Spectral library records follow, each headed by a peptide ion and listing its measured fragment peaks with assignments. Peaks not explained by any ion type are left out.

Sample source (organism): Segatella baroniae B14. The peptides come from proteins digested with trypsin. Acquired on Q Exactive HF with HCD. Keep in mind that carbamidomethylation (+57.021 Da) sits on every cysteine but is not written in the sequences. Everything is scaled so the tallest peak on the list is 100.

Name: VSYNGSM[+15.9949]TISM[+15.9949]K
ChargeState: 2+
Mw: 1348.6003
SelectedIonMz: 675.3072
mz_array: [129.1025,130.0866,136.0758,147.1128,159.1129,169.0976,187.1078,223.1078,233.0922,250.1195,251.1015,278.1137,294.1481,317.1825,332.1603,335.1348,365.1446,381.1804,491.7230,494.2663,500.7238,531.3138,573.2495,573.7473,582.2570,595.3118,617.2654,678.3474,742.3474,765.3839,822.4035,829.3792,886.4012,936.4464,983.4164,1000.4442,1099.5099,1146.4812,1163.5129,1186.5405,1233.5176,1250.5383]
intensity_array: [6,4,100,10,22,3,26,27,6,3,8,16,10,13,13,3,5,49,4,9,5,5,5,7,9,16,5,8,11,10,32,13,41,27,8,35,12,4,10,9,4,9]
ann: ["y1-18","y1-17","immonium Y","y1","a2","b2-18","b2","int(SY-28)","int(SY-18)","int(YN-28)","int(SY)","int(YN)","y2","y3-64","b3-18","int(YNG)","int(SYN)","y3","y9-18(2+)","y4","y9(2+)","y5-64","y10-18(2+)","y10-17(2+)","y10(2+)","y5","y11-17(2+)","y6-64","y6","y7-64","y8-64","y7","y8","y9-64","y9-17","y9","y10-64","y10-17","y10","y11-64","y11-17","y11"]
Confidence in the match: 0.99

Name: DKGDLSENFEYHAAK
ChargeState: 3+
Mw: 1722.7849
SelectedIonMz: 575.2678
mz_array: [120.0810,129.1024,130.0864,136.0757,147.1128,199.0711,201.1232,217.0803,218.1499,226.1186,229.1182,244.1283,286.1392,289.1870,301.1273,372.1653,398.1679,416.1776,426.2458,430.1707,433.2092,443.2031,511.2545,529.2629,589.3103,616.2948,700.3396,718.3516,727.3309,745.3342,859.3774,865.4201,962.4303,979.4641,1108.5103,1195.5332]
intensity_array: [93,100,26,51,47,10,24,10,21,34,12,15,8,33,15,19,9,23,43,16,11,11,12,30,74,20,20,69,12,28,32,44,11,28,11,12]
ann: ["immonium F","y1-18","y1-17","immonium Y","y1","int(SE-18)","y2-17","int(SE)","y2","b2-18","int(DL)","b2","int(GDL)","y3","int(YH)","int(YHA)","b4-18","b4","y4","int(EYH)","y7(2+)","int(YHAA)","b5-18","b5","y5","b6","y6-18","y6","b7-18","b7","b8","y7","y8-17","y8","y9","y10"]
Confidence in the match: 0.99

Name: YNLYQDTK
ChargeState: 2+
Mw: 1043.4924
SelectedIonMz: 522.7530
mz_array: [84.0449,84.0813,86.0969,87.0558,101.0714,129.1024,130.0864,136.0757,147.1128,248.1603,278.1133,519.2581,654.3085,767.3923]
intensity_array: [32,14,32,16,11,18,7,100,13,8,13,7,7,6]
ann: ["immonium Q-17","immonium K-17","immonium L/I","immonium N","immonium Q","y1-18","y1-17","immonium Y","y1","y2","b2","int(NLYQ)","y5","y6"]
Confidence in the match: 0.98

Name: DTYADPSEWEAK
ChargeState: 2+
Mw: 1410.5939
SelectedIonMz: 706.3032
mz_array: [129.1022,130.0861,136.0755,147.1127,159.0913,185.0920,189.0867,199.0710,207.1124,217.0815,218.1497,235.1072,237.1230,265.1184,296.1238,314.1341,316.1279,329.1817,347.1912,350.1340,362.1339,380.1446,423.7024,429.1614,451.1815,500.2095,533.2716,629.2552,662.3133,700.2922,749.3461,828.3889,846.3979,961.4250,1032.4619,1195.5259]
intensity_array: [17,3,100,6,4,2,15,7,11,14,8,10,4,2,3,5,3,5,6,16,30,10,4,2,4,5,13,8,4,5,6,4,73,21,17,5]
ann: ["y1-18","y1-17","immonium Y","y1","immonium W","int(PS)","a2","b2-18","int(YA-28)","b2","y2","int(YA)","int(TY-28)","int(TY)","int(PSE-18)","int(PSE)","int(EW)","y3-18","y3","int(YAD)","b3-18","b3","y7(2+)","int(DPSE)","b4","int(PSEW)","y4","int(PSEWE)","y5","int(PSEWEA)","y6","y7-18","y7","y8","y9","y10"]
Confidence in the match: 0.99

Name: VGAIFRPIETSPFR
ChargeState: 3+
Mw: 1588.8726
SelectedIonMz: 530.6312
mz_array: [120.0807,129.1021,157.0968,157.1331,158.0902,175.1187,185.1280,228.1338,242.1494,245.1267,304.1757,402.2112,417.2611,419.2397,473.7521,506.2719,543.2899,551.8026,607.3189,616.3354,625.3367,681.8786,717.3971,736.3598,736.9032,737.3967,745.9074,946.4973,1085.5685]
intensity_array: [34,6,17,5,1,9,1,8,2,1,3,5,1,4,2,3,2,3,9,2,33,22,32,4,3,4,100,19,2]
ann: ["immonium F","a2","b2","int(AI-28)","y1-17","y1","int(AI)","b3","int(GAI)","y4-17(2+)","y2-18","y3-17","int(IFR)","y3","y8(2+)","y4","y9-17(2+)","y9(2+)","y5","y10-18(2+)","y10(2+)","y11(2+)","y12(2+)","y6","y13-18(2+)","y13-17(2+)","y13(2+)","y8","y9-17"]
Confidence in the match: 0.99

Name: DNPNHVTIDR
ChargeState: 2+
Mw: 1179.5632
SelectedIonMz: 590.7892
mz_array: [86.0971,88.0399,110.0717,175.1187,202.0828,230.0773,349.1616,370.7061,427.7271,467.2498,467.7430,476.2545,504.2780,524.7670,550.2377,578.2335,581.7827,582.2786,603.3459,740.4062,854.4489,951.5060]
intensity_array: [100,5,11,30,5,15,6,20,10,12,27,61,39,7,6,7,5,21,36,33,13,20]
ann: ["immonium L/I","a1","immonium H","y1","a2","b2","int(PNH)","y6(2+)","y7(2+)","y8-18(2+)","y8-17(2+)","y8(2+)","y4","y9-17(2+)","a5","b5","prec-18(2+)","prec-17(2+)","y5","y6","y7","y8"]
Confidence in the match: 0.99